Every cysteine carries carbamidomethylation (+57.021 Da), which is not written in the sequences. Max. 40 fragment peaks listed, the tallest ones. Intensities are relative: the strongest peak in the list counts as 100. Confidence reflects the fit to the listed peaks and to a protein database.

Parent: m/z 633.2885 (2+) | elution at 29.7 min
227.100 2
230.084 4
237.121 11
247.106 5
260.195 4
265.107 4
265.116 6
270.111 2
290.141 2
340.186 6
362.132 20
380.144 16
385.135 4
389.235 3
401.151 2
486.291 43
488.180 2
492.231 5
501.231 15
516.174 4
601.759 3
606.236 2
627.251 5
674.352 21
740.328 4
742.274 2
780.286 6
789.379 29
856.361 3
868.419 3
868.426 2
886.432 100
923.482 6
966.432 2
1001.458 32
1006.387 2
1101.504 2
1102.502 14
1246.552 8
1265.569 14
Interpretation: YTDPDGMPELK [firm]
Modified residues: none
Molecular formula: C55H84N12O20S
Calculated monoisotopic mass: 1264.5646 Da
Mass error: -1.7 ppm
Explained intensity: 86%
Bond coverage: 8 of 10
Protein: Aminotransferase (CCNA_01603, A0A0H3C8I0)
Residues whose order the peaks leave open: G6-M7, L10-K11
Fragment matches:
internal PE: 227.100
a2: 237.121
b2-H2O: 247.106
y2: 260.195
b2: 265.116
internal PEL: 340.186
b3-H2O: 362.132
b3: 380.144
internal DPDG: 385.135
y3: 389.235
internal PDGM: 401.151
y4: 486.291
y9-H2O^2: 492.231
y9^2: 501.231
y6: 674.352
b7: 780.286
y7: 789.379
y8-H2O: 868.426
y8: 886.432
y9: 1001.458
b9: 1006.387
y10: 1102.502
prec: 1265.569

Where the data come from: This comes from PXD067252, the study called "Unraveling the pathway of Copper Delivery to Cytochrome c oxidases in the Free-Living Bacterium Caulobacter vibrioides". The sample comes from Caulobacter vibrioides NA1000. The sample: strain: NA1000; material: whole cells. Proteolysis was carried out with trypsin. Acquired on timsTOF Pro.